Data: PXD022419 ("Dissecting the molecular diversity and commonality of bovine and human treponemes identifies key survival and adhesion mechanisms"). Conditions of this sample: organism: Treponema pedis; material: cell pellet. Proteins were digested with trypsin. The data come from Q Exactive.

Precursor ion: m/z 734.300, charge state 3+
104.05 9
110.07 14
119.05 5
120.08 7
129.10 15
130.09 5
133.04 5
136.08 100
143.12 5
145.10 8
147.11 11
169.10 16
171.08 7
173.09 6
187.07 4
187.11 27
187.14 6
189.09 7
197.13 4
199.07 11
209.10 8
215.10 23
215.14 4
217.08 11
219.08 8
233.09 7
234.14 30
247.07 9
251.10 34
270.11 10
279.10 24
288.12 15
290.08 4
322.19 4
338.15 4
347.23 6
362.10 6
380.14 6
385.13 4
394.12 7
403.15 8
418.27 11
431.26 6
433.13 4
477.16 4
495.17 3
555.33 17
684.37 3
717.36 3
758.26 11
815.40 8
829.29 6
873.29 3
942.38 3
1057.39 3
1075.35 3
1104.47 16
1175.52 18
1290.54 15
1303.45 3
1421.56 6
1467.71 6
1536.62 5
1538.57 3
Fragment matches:
147.11	y(1)
234.14	y(2)
347.23	y(3)
418.27	y(4)
555.33	y(5)
684.37	y(6)
815.40	y(7)
1104.47	y(9)
1175.52	y(10)
1290.54	y(11)
1536.62	y(13)
215.10	b(2)
129.10	y(1)-H2O
130.09	y(1)-NH3
187.11	a(2)
145.10	internal TA-CO
173.09	internal TA
187.07	internal AD
189.09	internal DT-CO
199.07	internal DT-H2O
209.10	internal HA
217.08	internal DT
219.08	internal DM-CO
247.07	internal DM
251.10	internal DY-CO
270.11	internal DTA-H2O
279.10	internal DY
288.12	internal DTA
290.08	internal C[+57.0215]E
322.19	internal HAI
338.15	internal EHA
362.10	internal DMD
380.14	internal YDT
394.12	internal DYD
403.15	internal DTAD
104.05	M immonium
110.07	H immonium
133.04	C(cam) immonium
136.08	Y immonium
Assignment: VDYDTADMDAC[+57.0215]EMEHAISK
P(correct): 99%
PTMs: carbamidomethylation on C11; Matched intensity: 80%; Bonds covered: 12 of 18; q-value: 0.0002; Protein: Transcriptional regulator MntR (TPE_0797, S5ZYU5)